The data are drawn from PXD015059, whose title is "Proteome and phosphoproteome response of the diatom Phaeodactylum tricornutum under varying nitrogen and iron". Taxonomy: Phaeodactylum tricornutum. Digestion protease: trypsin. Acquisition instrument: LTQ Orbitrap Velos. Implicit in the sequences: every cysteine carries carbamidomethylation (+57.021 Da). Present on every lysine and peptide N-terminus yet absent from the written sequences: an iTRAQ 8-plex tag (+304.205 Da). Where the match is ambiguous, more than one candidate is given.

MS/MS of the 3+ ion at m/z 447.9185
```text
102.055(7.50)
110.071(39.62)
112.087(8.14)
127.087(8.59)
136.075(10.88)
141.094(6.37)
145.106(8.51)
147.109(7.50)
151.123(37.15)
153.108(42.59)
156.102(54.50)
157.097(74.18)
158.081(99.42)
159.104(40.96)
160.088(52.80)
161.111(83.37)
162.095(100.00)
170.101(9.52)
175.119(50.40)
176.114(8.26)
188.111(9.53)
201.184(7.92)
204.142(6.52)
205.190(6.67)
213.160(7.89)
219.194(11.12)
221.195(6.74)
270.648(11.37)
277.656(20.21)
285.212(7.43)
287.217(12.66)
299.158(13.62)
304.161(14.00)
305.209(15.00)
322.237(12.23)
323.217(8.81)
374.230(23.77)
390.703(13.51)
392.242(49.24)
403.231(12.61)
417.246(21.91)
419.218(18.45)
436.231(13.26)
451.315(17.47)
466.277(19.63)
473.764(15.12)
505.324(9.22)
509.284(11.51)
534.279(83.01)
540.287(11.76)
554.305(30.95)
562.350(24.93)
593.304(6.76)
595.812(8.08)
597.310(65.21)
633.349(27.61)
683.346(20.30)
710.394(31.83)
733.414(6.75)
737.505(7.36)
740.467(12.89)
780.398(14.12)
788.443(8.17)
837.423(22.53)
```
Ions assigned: 102.055 -> Imm-E; 110.071 -> Imm-H; 112.087 -> Imm-R-17; 175.119 -> y1; 277.656 -> y4^2+; 304.161 -> y2; 390.703 -> y6^2+; 392.242 -> b1; 417.246 -> y3; 419.218 -> y7^2+; 505.324 -> b2; 554.305 -> y4; 562.350 -> b3; 683.346 -> y5; 780.398 -> y6; 788.443 -> b5; 837.423 -> y7
Peptide matches:
- SIGPEHLER, probability 99%
Explained intensity: 24%; Cleavages seen: 8 of 8; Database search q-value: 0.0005; Source protein: Small-subunit processome Utp12 domain-containing protein (PHATR_25666, B5Y4T9); Protein positions: 782-790; Organism: Phaeodactylum tricornutum; Residues whose order the peaks leave open: none